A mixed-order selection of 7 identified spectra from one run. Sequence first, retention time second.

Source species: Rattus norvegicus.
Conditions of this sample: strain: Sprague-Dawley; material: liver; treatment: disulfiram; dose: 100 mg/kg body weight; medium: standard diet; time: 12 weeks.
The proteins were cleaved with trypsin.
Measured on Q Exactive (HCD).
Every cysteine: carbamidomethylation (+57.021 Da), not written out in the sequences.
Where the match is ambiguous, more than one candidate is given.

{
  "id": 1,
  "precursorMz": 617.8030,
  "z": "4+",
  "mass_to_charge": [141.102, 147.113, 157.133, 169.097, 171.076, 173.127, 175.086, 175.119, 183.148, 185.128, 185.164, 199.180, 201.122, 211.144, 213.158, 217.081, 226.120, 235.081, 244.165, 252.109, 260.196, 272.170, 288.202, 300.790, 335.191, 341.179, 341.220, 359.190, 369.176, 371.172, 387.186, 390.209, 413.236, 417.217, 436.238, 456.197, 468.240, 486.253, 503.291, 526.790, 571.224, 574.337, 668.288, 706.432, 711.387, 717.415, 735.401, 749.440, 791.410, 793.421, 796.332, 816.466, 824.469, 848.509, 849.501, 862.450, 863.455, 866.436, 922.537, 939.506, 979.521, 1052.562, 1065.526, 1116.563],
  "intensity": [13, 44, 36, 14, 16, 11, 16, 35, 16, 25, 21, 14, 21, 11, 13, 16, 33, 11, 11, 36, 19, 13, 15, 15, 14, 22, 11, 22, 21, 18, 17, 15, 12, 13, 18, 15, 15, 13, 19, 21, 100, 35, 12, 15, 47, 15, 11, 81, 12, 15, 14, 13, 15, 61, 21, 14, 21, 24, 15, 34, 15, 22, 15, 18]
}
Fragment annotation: y1 147.113; y2 260.196; y7 735.401; y8 866.436; y9 979.521; y14 2+ 793.421; b2 252.109; b4 456.197; b5 571.224; b6 668.288; b7 796.332; b2-NH3 235.081; int(PLC) 371.172
Possible identities:
* NHGFDPQSPLCVHIMMSGTVIK: 99%
Apparently also in the isolation window: TDGLVSLLTTSK, 2+, precursor 617.85. Ions: b2 217.081; y3 335.191; b4 387.186; y4 436.238; b5 486.253; y7 749.440; y8 848.509
RT: 115.6 min

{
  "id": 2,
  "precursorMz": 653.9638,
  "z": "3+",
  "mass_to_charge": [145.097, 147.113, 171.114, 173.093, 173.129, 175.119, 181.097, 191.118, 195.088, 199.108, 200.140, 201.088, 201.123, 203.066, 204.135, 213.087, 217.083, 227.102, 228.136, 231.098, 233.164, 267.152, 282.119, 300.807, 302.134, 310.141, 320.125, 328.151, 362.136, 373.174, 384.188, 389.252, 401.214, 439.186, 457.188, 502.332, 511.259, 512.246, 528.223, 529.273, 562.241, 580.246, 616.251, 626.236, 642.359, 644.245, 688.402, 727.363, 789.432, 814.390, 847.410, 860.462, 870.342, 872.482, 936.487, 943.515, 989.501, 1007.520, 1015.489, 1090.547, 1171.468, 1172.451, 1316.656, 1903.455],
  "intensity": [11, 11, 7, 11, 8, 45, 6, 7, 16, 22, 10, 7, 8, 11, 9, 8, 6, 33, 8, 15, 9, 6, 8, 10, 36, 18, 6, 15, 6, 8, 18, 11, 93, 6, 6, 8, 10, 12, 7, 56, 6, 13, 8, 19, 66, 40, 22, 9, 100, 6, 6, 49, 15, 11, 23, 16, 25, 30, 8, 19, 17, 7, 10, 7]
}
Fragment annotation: y1 175.119; y3 401.214; y4 529.273; y5 642.359; y6 789.432; y7 860.462; y8 989.501; y9 1090.547; y11 1316.656; b2 195.088; b3 282.119; b7 644.245; b9 870.342; b12 1171.468; y3-NH3 384.188; y4-H2O 511.259; y4-NH3 512.246; b7-CH4SO 580.246; b7-H2O 626.236; a7 616.251; int(TP-CO) 171.114; int(EA-CO) 173.093; int(TP-H2O) 181.097; int(TP) 199.108; int(EA) 201.088; int(ET-H2O) 213.087; int(PE) 227.102; int(ET) 231.098; int(TEA) 302.134; int(TPE-H2O) 310.141; int(TPE) 328.151
Possible identities:
* GHSGM[Oxidation]GTPETEAFLQPER: 90%
RT: 71.1 min

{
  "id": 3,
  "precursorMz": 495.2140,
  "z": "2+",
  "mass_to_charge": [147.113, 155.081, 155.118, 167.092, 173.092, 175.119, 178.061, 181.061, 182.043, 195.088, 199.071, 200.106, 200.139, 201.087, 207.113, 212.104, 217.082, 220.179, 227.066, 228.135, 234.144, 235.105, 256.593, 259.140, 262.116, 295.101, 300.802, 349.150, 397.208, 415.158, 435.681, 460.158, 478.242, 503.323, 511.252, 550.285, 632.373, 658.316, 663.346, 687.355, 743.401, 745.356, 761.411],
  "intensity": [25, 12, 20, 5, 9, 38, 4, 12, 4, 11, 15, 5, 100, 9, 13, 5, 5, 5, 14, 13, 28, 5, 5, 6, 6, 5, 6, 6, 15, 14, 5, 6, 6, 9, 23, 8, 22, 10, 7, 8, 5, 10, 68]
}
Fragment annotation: y1 147.113; y2 234.144; y3 397.208; y4 511.252; y5 658.316; y6 745.356; b2-H2O 227.066; a2 217.082; int(SFN) 349.150
Possible identities:
* EDSFNYSK: 99%
RT: 39.4 min

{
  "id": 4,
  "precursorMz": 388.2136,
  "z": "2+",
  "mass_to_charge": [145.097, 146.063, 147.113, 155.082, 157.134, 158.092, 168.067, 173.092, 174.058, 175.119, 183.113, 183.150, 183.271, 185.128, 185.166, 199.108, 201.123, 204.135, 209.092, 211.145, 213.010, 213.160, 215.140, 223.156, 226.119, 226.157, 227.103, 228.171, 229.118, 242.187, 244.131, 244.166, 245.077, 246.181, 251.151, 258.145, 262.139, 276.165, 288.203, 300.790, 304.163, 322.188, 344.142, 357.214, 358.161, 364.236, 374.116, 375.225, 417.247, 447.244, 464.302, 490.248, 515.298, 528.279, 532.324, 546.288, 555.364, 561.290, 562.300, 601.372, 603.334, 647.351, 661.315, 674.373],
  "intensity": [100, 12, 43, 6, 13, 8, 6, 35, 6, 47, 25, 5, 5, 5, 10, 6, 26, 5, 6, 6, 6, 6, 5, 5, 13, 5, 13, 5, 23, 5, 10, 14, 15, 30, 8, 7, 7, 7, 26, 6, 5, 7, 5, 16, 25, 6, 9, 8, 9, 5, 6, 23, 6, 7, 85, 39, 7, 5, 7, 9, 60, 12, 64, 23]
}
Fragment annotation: y1 147.113; y2 246.181; y3 375.225; y4 490.248; y5 603.334; y6 674.373; b2 173.092; y2-H2O 228.171; y3-H2O 357.214; b2-H2O 155.082; a2 145.097; int(LDE) 358.161
Possible identities:
* TALDEVK: 99%
RT: 40.2 min

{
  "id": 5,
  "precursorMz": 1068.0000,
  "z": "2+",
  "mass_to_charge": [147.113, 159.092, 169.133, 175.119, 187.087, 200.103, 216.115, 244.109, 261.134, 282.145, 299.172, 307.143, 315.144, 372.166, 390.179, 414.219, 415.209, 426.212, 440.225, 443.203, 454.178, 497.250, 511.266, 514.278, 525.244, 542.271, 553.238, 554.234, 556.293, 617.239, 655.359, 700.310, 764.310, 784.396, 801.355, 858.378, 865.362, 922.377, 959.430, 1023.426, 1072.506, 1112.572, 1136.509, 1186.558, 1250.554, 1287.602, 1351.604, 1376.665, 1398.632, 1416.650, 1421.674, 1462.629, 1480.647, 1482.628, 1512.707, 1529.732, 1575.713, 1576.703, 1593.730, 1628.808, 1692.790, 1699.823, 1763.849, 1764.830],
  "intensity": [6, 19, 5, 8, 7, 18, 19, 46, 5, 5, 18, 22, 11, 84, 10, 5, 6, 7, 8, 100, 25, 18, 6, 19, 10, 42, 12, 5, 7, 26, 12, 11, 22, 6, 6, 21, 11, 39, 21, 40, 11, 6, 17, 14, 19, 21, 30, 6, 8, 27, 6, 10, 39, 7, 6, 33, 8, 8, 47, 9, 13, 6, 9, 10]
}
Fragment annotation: y1 147.113; y2 307.143; y3 454.178; y4 617.239; y5 764.310; y6 865.362; y7 922.377; y8 1023.426; y9 1136.509; y10 1250.554; y11 1351.604; y12 1480.647; y13 1593.730; y14 1692.790; y15 1763.849; b2 244.109; b3 372.166; b4 443.203; b5 542.271; b6 655.359; b7 784.396; b10 1112.572; y3-CH4SO 390.179; y5-CH4SO 700.310; y6-CH4SO 801.355; y7-CH4SO 858.378; y8-CH4SO 959.430; y9-CH4SO 1072.506; y10-CH4SO 1186.558; y11-CH4SO 1287.602; y12-CH4SO 1416.650; y12-H2O 1462.629; y13-CH4SO 1529.732; y13-H2O 1575.713; y13-NH3 1576.703; b5-NH3 525.244; a2 216.115; a4 415.209; a5 514.278; int(QA) 200.103; int(QAV) 299.172; int(WQ) 315.144; W immonium 159.092
Possible identities:
* GWQAVIETNLTGTFYM[Oxidation]CK: 99%
RT: 134.4 min

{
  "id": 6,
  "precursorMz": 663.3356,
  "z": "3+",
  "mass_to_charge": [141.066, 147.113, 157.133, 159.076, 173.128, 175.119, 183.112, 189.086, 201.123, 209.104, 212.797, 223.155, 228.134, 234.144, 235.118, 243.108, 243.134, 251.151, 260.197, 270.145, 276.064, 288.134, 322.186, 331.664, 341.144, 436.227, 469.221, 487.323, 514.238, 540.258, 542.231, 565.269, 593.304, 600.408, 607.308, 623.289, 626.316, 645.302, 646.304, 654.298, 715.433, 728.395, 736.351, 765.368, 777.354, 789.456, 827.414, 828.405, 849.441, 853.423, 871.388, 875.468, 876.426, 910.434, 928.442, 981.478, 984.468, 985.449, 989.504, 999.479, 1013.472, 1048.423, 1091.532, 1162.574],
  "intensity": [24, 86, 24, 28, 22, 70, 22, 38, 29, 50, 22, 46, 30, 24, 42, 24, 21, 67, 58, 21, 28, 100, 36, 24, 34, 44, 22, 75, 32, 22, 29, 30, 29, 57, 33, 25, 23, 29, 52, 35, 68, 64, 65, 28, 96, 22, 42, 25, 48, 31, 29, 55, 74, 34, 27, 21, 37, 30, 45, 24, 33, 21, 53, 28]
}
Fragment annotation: y1 147.113; y2 260.197; y5 487.323; y6 600.408; y7 715.433; y8 875.468; y9 989.504; b2 189.086; b6 593.304; b8 827.414; b9 928.442; b10 999.479; b3-H2O 270.145; b9-H2O 910.434; b10-H2O 981.478; int(GAV) 228.134; int(PHAY) 469.221; int(PHAYA) 540.258
Possible identities:
* STVPHAYATANCDLGAVLK: 99%
RT: 91.7 min

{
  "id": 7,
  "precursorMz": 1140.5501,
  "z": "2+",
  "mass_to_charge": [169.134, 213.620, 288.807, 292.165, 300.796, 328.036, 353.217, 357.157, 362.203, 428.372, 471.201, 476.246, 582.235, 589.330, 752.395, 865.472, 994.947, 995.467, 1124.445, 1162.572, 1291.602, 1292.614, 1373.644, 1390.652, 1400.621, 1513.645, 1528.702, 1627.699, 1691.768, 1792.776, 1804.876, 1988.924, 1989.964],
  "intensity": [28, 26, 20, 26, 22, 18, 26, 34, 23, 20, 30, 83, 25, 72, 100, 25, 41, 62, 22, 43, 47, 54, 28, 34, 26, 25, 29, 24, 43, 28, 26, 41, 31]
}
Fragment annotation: y3 362.203; y4 476.246; y5 589.330; y6 752.395; y7 865.472; y9 1162.572; y10 1291.602; y16 1988.924; b2 292.165; b12 1528.702; b13 1691.768; b14 1804.876; y11-NH3 1373.644; int(PVC) 357.157; int(PVCN) 471.201; y10 M+1 1292.614
Possible identities:
* YKPVCNQVECHLYLNQSK: 99%
RT: 68.2 min